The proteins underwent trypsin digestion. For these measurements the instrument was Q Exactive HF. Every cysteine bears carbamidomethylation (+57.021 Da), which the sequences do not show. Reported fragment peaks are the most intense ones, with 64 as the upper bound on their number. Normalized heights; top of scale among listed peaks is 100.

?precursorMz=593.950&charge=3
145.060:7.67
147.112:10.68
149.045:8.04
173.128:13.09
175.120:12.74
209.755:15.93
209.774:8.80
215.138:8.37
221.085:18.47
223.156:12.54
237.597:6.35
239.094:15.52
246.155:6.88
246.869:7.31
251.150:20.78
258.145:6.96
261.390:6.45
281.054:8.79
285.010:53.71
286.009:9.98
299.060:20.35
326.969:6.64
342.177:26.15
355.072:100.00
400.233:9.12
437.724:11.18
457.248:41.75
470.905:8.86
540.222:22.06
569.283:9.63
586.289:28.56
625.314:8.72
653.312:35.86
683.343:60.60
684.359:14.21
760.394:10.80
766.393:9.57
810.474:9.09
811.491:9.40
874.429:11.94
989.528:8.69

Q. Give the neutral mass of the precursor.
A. 1778.828 Da, calculated as (m/z − 1.00728) × 3.

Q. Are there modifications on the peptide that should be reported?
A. Modifications to report: none.

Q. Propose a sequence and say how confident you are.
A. HLCEILTDDPEGGPAR (confidence 0.99)

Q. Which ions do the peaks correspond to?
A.
175.120 y1
223.156 a2
246.155 y2
251.150 b2
342.177 y7^2
400.233 y4
457.248 y5
540.222 b4
586.289 y6
625.314 a5
653.312 b5
683.343 y7
766.393 b6

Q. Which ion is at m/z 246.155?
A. m/z 246.155, ion y2, the last 2 residues (AR), charge 1+.

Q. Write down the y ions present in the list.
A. y1, y2, y4, y5, y6 and y7.

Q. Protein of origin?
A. Ropporin-1-like protein (ROPN1L, Q96C74), residues 147 to 162.

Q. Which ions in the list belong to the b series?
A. b2, b4, b5 and b6.